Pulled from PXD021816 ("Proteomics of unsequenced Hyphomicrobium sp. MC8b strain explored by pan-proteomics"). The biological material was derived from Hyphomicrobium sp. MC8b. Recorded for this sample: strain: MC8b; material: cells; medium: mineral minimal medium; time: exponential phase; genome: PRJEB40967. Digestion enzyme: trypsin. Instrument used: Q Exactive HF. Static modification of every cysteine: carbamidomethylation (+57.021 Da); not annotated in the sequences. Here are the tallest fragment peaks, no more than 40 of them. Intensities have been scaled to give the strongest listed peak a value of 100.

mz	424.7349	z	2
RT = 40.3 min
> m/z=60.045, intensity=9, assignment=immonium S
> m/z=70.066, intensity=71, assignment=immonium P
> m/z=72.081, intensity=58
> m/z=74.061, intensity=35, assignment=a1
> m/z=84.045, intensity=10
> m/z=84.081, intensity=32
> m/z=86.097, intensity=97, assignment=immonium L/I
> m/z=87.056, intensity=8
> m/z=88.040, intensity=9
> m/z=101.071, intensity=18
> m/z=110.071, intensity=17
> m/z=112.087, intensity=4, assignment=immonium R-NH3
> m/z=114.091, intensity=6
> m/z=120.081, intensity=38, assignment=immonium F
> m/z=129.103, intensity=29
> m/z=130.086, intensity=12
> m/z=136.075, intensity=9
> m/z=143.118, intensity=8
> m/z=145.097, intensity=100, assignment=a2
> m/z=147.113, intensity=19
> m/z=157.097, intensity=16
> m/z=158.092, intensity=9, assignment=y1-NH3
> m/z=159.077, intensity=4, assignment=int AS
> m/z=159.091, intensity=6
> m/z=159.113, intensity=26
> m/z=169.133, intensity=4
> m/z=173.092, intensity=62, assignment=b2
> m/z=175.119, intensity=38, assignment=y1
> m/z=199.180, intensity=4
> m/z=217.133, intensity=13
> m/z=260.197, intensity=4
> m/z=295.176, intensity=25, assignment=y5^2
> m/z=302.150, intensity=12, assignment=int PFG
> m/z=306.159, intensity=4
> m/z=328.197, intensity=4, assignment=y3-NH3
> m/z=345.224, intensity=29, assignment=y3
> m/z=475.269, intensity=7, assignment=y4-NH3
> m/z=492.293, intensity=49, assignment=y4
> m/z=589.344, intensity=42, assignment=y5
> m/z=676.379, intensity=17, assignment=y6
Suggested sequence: TASPFGIR 99%
PTMs: none; Error: +0.1 ppm; Explained intensity: 68%; Cleavages seen: 5 of 7; Protein: Pyruvate/2-oxoglutarate dehydrogenase complex, dihydrolipoamide dehydrogenase (E3) component (SAMN04488557_3608, A0A1I7NU82); Location: 77-84; Neutral mass: 847.455 Da